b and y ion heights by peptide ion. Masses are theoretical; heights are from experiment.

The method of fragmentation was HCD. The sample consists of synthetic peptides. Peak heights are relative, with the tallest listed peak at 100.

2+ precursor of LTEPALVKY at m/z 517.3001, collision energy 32
[182.081,20] y1
[215.139,43] b2
[297.186,1] y5^2+
[310.176,79] y2
[344.182,3] b3
[345.713,37] y6^2+
[409.245,33] y3
[426.763,2] b8^2+
[460.758,1] y8^2+
[512.271,11] b5
[522.329,14] y4
[593.366,16] y5
[625.356,3] b6
[690.419,100] y6
[724.424,1] b7
[819.461,28] y7
[852.519,1] b8
[920.509,28] y8

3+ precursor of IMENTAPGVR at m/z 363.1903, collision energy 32
[175.119,19] y1
[214.634,18] y4^2+
[245.132,8] b2
[274.187,2] y2
[331.209,27] y3
[374.174,3] b3
[428.262,100] y4
[488.217,2] b4
[499.299,2] y5
[600.346,1] y6

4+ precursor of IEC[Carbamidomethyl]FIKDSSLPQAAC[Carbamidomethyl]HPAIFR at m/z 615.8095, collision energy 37
[175.119,13] y1
[243.134,24] b2
[302.184,18] y5^2+
[322.187,10] y2
[370.714,8] y6^2+
[403.165,20] b3
[423.217,18] y11^3+
[435.271,9] y3
[450.729,6] y7^2+
[453.723,1] b7^2+
[486.248,6] y8^2+
[506.309,13] y4
[521.766,21] y9^2+
[550.233,12] b4
[585.795,7] y10^2+
[599.974,2] y16^3+
[603.361,100] y5
[634.322,43] y11^2+
[663.317,6] b5
[690.864,2] y12^2+
[734.380,1] y13^2+
[740.035,1] y19^3+
[740.420,22] y6
[777.896,1] y14^2+
[791.412,2] b6
[835.409,1] y15^2+
[899.457,3] y16^2+
[900.451,19] y7
[906.439,4] b7
[971.488,20] y8
[993.471,2] b8
[1042.525,26] y9
[1080.503,6] b9
[1170.584,6] y10
[1193.587,1] b10
[1267.636,10] y11
[1380.720,1] y12

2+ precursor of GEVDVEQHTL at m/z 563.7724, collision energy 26
[132.102,1] y1
[187.071,71] b2
[233.150,3] y2
[286.140,21] b3
[363.693,4] y6^2+
[370.208,18] y3
[401.167,22] b4
[421.206,1] y7^2+
[470.740,32] y8^2+
[498.267,13] y4
[500.235,12] b5
[535.262,1] y9^2+
[627.310,49] y5
[629.278,3] b6
[726.378,41] y6
[757.336,1] b7
[841.405,100] y7
[894.395,2] b8
[940.473,42] y8
[995.443,1] b9

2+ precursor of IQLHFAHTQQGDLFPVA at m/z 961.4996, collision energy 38
[189.123,20] y2
[242.150,64] b2
[286.176,100] y3
[355.234,14] b3
[433.245,12] y4
[474.756,7] b8^2+
[492.293,31] b4
[538.785,14] b9^2+
[602.815,16] b10^2+
[631.325,8] b11^2+
[639.361,30] b5
[688.839,91] b12^2+
[710.398,35] b6
[745.381,5] b13^2+
[847.457,25] b7
[948.505,14] b8
[1076.564,13] b9
[1204.622,7] b10
[1376.671,30] b12
[1489.755,7] b13